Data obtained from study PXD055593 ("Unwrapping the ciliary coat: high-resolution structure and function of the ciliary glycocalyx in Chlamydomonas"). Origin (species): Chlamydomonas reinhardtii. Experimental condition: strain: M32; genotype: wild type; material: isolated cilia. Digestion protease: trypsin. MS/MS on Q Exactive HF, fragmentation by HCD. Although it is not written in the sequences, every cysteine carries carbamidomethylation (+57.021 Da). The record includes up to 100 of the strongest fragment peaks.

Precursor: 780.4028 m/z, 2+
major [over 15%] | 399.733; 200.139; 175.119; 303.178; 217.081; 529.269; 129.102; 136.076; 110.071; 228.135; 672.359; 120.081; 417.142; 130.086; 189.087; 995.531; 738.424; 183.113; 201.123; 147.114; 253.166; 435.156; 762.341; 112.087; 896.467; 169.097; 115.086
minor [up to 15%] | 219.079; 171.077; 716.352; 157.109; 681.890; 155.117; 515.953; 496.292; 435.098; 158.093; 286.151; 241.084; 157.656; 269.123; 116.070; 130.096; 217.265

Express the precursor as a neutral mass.
1558.791 Da = 2 × (m/z − 1.00728).

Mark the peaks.
y1 at 175.119, y2 at 303.178, y4 at 529.269, y6 2+ at 399.733, y11 2+ at 672.359, b2 at 217.081, b4 at 435.156, b7 at 762.341, y1-H2O at 157.109, y1-NH3 at 158.093, y2-NH3 at 286.151, y7-NH3 at 896.467, y8-NH3 at 995.531, b4-H2O at 417.142, a2 at 189.087, internal SL-H2O at 183.113, internal SL at 201.123, internal MS at 219.079, imm(R-NH3) at 112.087

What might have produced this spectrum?
TDMSLVDLRPEQR
Confidence: 99%
Alternatives: none in contention

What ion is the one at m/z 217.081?
At m/z 217.081 the ion is b2, which denotes the first 2 residues (TD), charge 1+.